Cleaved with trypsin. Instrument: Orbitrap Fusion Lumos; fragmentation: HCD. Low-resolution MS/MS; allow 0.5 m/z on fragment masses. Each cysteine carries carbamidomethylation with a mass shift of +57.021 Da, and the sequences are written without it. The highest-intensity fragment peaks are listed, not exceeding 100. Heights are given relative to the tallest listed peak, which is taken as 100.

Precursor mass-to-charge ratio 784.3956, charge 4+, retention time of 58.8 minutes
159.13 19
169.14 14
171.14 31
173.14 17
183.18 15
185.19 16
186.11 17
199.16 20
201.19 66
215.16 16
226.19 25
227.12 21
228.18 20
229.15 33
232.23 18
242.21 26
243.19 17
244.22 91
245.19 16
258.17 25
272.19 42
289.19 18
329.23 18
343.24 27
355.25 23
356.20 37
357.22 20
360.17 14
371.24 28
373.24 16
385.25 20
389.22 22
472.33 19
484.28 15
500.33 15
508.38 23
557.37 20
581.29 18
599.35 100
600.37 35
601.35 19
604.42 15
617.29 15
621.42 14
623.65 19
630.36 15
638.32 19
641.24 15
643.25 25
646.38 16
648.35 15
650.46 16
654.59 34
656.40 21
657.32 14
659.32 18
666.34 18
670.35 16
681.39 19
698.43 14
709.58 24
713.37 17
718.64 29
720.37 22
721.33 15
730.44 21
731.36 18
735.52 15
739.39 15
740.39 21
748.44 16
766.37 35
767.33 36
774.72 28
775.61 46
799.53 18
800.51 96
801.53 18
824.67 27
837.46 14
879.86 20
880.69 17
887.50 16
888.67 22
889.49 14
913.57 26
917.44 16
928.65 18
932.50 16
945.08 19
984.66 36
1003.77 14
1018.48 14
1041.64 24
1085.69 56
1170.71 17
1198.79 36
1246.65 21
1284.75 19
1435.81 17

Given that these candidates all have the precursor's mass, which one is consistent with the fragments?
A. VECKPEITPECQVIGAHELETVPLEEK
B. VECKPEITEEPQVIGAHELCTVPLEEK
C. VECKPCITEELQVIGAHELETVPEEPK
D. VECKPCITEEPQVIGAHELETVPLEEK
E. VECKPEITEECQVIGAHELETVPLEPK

Option C. b and y ion matches: 7 for A, 6 for B, 21 for C, 13 for D and 10 for E.

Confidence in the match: firm
Annotation: 201.19 = a2 | 226.19 = y2-H2O | 229.15 = b2 | 244.22 = y2 | 355.25 = y3-H2O | 356.20 = y3-NH3 | 371.24 = b3-H2O | 373.24 = y3 | 389.22 = b3 | 484.28 = y4-H2O | 581.29 = y5-H2O | 599.35 = y5 | 600.37 = y5 13C | 654.59 = y11++ | 698.43 = y6 | 718.64 = y13++ | 799.53 = y7 | 824.67 = y15++ | 887.50 = b7 | 888.67 = y16++ | 928.65 = y8 | 945.08 = y17++ | 1041.64 = y9 | 1170.71 = y10 | 1246.65 = b10 | 1435.81 = y13